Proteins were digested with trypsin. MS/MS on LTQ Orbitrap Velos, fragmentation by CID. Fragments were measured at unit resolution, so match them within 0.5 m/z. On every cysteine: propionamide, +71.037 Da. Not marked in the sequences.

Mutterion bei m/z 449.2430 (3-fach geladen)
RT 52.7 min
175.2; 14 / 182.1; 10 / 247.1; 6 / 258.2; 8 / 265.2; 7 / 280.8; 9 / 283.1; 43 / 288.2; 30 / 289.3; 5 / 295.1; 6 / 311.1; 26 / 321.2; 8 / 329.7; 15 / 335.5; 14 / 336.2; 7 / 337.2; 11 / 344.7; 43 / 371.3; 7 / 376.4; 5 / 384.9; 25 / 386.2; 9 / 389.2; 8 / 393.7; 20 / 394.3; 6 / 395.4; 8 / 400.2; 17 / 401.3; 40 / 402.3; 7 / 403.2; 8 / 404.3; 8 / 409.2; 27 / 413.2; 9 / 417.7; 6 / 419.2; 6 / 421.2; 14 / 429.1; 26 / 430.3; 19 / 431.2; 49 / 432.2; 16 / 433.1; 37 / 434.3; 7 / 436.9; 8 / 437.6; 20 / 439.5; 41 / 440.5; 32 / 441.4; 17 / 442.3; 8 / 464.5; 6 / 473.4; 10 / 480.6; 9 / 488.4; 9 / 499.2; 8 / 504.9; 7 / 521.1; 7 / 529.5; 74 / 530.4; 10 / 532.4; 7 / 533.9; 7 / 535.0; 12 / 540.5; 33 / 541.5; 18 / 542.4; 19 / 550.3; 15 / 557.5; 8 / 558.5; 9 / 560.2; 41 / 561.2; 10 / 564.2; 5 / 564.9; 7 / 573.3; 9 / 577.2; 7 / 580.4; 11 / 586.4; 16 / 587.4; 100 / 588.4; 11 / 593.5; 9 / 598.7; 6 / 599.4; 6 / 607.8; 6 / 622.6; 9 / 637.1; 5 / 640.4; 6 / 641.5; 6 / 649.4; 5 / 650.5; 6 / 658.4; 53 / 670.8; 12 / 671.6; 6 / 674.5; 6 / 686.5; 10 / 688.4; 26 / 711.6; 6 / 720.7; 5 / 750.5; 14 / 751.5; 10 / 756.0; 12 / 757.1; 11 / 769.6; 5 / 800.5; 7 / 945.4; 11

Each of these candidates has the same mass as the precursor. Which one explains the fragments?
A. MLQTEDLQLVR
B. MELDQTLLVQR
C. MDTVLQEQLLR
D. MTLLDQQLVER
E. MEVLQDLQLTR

Candidate C, MDTVLQEQLLR.

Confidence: very strong
Peaks accounted for: y1 at 175.2 | b2 at 247.1 | b5(2+) at 280.8 | y2 at 288.2 | y5(2+) at 329.7 | b6(2+) at 344.7 | y6(2+) at 393.7 | b7-H2O(2+) at 400.2 | y3 at 401.3 | y3 M+1 at 402.3 | b7(2+) at 409.2 | a4 at 419.2 | b8(2+) at 473.4 | y4 at 529.5 | y4 M+1 at 530.4 | y9(2+) at 550.3 | b5 at 560.2 | b5 M+1 at 561.2 | b10(2+) at 586.4 | y10(2+) at 607.8 | y5-H2O at 640.4 | y5 at 658.4 | b6 at 688.4 | b8 at 945.4